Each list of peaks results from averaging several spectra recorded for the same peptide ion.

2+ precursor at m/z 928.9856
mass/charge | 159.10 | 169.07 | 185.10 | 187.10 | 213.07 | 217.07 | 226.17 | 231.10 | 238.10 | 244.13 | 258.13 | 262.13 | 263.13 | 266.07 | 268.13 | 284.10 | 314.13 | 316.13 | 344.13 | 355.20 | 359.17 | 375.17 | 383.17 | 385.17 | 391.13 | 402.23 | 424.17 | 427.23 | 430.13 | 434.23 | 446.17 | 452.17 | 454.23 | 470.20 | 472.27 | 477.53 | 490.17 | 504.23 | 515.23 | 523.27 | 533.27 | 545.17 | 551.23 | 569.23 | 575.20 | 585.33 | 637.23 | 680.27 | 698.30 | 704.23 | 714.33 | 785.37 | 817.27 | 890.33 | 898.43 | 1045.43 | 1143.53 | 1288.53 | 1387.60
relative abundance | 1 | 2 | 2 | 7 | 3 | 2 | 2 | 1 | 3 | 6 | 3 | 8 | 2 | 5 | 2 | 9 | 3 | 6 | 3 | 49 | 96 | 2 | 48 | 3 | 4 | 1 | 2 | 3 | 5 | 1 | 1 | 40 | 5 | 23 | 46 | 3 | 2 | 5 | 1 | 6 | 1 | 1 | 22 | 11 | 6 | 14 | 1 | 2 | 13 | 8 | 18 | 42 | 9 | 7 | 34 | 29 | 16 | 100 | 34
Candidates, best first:
#1 Q[-17.0265]TAVSVENFIAELLPDK [almost certain]
Chemical formula: C84H133N19O28 | Intensity explained: 87% | Backbone bonds with an ion: 14 of 16 | Protein: Protein PRRC1 (Prrc1, Q3T1I4) | Order not shown by the fragments: Q1-T2, D16-K17
Interpreted peaks: 1288.53 y11 | 359.17 y3 | 355.20 a4 | 383.17 b4 | 472.27 y4 | 785.37 y7 | 452.17 b5-18 | 898.43 y8 | 1387.60 y12 | 1045.43 y9 | 470.20 b5 | 551.23 b6-18 | 714.33 y6 | 1143.53 b11 | 585.33 y5 | 698.30 b7 | 569.23 b6 | 284.10 b3 | 262.13 y2 | 244.13 y2-18 | 523.27 y9^2+ | 266.07 b3-18 | 454.23 y4-18 | 213.07 b2 | 680.27 b7-18 | 185.10 a2

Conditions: The analysed material came from Rattus norvegicus. The data were collected using CID fragmentation. Fragment tolerance: 0.5 m/z.